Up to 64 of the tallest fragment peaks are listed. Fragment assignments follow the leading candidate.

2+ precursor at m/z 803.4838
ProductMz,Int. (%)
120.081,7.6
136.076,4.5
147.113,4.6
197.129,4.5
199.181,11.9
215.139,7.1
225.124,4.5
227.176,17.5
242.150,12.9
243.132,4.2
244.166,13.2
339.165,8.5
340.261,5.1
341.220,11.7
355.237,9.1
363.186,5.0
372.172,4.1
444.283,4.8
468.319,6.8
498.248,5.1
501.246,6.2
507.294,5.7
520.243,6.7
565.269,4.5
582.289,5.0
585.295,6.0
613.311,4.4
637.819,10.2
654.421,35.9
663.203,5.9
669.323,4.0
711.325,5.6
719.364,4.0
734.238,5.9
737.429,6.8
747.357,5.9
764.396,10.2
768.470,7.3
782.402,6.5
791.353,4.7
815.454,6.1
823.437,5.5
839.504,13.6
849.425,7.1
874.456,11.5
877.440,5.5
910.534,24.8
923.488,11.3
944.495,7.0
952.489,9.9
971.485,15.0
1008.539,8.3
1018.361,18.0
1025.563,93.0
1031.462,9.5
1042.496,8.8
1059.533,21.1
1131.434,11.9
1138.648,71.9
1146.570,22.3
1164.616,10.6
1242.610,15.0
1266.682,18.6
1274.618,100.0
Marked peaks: 147.113 = y(1) | 244.166 = y(2) | 444.283 = y(4) | 654.421 = y(6) | 768.470 = y(7) | 839.504 = y(8) | 910.534 = y(9) | 1025.563 = y(10) | 1138.648 = y(11) | 227.176 = b(2) | 340.261 = b(3) | 468.319 = b(4) | 1008.539 = y(10)-17 | 199.181 = a(2) | 242.150 = int(LQ) | 355.237 = int(LLQ)
Candidate peptides:
1. LLLQIDAANPLSLPK | almost certain, 99%
Calculated monoisotopic mass: 1604.9501 Da
Error: +1.8 ppm
Intensity explained: 41%
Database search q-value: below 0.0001
Protein's organism: Toxoplasma gondii
Precursor neutral mass: 1604.953 Da

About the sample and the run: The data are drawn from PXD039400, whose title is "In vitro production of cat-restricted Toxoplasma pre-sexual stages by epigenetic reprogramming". The study covers Homo sapiens and Toxoplasma gondii RH. Experimental condition: strain: RH AP2XII-1 mAID / AP2XI-2 mAID; material: infected human foreskin fibroblast cells; genotype: AP2XII-1 and AP2XI-2 conditional double knockdown (auxin-inducible degron); treatment: indole-3-acetic acid (AP2 depletion); time: 48 h; medium: DMEM with 10% fetal bovine serum. Peptides were produced with trypsin as the protease. Instrument used: Q Exactive HF.